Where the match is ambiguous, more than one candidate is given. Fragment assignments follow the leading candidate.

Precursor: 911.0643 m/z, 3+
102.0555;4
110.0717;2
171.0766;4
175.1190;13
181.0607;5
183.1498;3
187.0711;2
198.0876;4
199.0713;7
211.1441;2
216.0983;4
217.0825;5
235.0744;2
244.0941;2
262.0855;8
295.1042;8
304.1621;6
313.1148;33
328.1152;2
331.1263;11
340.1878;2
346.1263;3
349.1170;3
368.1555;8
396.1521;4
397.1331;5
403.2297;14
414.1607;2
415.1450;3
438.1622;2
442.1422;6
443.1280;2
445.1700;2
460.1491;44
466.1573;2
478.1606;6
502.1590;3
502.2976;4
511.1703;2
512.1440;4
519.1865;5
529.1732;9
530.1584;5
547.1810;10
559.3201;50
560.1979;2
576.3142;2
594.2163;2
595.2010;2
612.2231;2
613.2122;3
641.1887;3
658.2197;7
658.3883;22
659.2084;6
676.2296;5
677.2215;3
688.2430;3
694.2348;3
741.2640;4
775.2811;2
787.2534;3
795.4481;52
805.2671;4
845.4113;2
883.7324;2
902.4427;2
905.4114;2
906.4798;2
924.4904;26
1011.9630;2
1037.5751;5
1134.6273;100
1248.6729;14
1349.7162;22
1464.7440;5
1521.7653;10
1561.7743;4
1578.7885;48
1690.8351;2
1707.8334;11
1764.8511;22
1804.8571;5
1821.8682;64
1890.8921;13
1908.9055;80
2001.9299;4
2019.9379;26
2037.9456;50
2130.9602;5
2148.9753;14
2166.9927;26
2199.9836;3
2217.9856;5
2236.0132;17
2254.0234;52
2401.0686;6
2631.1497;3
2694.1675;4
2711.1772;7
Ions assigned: y1 +R (175.1190); y2 +E (304.1621); y3 +V (403.2297); y4 +V (502.2976); y5 +G (559.3201); y6 +V (658.3883); y7 +H (795.4481); y8 +E (924.4904); y9 +L (1037.5751); y10 +P (1134.6273); y11 +N (1248.6729); y12 +T (1349.7162); y13 +D (1464.7440); y14 +G (1521.7653); y15 +G (1578.7885); y16 +E (1707.8334); y17 +G (1764.8511); y18 +G (1821.8682); y19 +S (1908.9055); y20 +E (2037.9456); y21 +E (2166.9927); y22 +S (2254.0234); y23 +M(+15.99) (2401.0686); b2 +Q(+0.98)S (217.0825); b3 +N (331.1263); b4 +M(+15.99) (478.1606); b6 +SE (694.2348); y8-H2O (906.4798); y15-NH3 (1561.7743); y16-H2O++ (845.4113); y18-NH3 (1804.8571); y18-H2O++ (902.4427); y19-H2O (1890.8921); y20-H2O (2019.9379); y21-H2O (2148.9753); y22-H2O (2236.0132); b2-H2O (199.0713); b3-H2O (313.1148); b4-CH4SO (414.1607); b4-H2O (460.1491); b5-H2O (547.1810); b6-H2O (676.2296); b7-H2O (805.2671); a1 (102.0555); internal-PL-CO (183.1498); internal-GE (187.0711); internal-TN-H2O (198.0876); internal-PL (211.1441); internal-TN (216.0983); internal-M(+15.99)S (235.0744); internal-GGE (244.0941); internal-NM(+15.99) (262.0855); internal-SEE-H2O (328.1152); internal-PLE (340.1878); internal-SEE (346.1263); internal-SNM(+15.99) (349.1170); internal-PLEHV (576.3142); imm H (110.0717)
Likeliest peptide: Q(+0.98)SNM(+15.99)SEESGGEGGDTNPLEHVGVVER
Reliability: 90%
Other contenders: QSN(+0.98)M(+15.99)SEESGGEGGDTNPLEHVGVVER, probability 10%
The doubt is over which residue is modified.
Bond coverage: 24 of 25; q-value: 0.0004; Protein: Sodium stibogluconate resistance protein (Tb07.27E10.660, Q57ZF5); Residues: 168-193; Precursor neutral mass: 2730.171 Da

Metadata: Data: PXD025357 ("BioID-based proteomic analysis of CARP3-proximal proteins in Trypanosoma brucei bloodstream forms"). This one is from Trypanosoma brucei. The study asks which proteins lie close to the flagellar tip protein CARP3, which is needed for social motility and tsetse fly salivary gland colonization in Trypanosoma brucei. Conditions of this sample: material: cells; time: bloodstream form. The sample was digested using trypsin. Instrument of acquisition: Q Exactive. Fragments with a clear isotope pattern were recalculated as singly charged ions.